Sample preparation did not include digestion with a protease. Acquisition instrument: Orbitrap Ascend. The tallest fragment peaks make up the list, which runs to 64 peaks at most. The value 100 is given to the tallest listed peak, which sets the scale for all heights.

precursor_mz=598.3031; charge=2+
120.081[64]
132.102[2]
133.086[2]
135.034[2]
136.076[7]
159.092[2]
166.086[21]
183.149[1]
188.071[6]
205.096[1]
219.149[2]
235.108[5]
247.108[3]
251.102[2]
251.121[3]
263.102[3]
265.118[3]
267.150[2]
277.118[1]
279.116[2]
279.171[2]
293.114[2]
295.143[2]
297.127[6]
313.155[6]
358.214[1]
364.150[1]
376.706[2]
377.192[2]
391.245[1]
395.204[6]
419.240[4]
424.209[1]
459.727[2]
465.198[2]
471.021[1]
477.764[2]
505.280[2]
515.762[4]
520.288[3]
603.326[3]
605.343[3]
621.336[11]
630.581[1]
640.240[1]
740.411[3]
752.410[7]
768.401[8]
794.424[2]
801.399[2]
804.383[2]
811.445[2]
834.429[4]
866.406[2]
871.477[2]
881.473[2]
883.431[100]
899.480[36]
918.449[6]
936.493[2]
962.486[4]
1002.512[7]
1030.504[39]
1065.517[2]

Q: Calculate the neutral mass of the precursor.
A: 1194.592 Da, from (m/z − 1.00728) × 2.

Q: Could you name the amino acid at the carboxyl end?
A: That is phenylalanine (F).

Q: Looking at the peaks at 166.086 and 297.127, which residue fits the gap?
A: The spacing comes out at 131.041. That corresponds to methionine (M), residue mass 131.040.

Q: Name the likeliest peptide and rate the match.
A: KEHPIFFMF (confidence 99%)

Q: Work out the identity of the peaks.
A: {"y1": 166.086, "y2": 297.127, "y6": 801.399, "b3": 395.204, "b5": 605.343, "b6": 752.410, "b6++": 376.706, "b7": 899.480, "b8++": 515.762, "y2-H2O": 279.116, "b3-H2O": 377.192, "b7-H2O": 881.473, "a7": 871.477, "int(FF-CO)": 267.150, "int(FF)": 295.143, "int(PIF)": 358.214, "int(PIFF)": 505.280, "imm(F)": 120.081}
Probably mixed in: RYVTTFDFF/2 at m/z 598.29, with y2 313.155, b3 419.240, b4 520.288, b5 621.336, b6 768.401, b7 883.431, b8 1030.504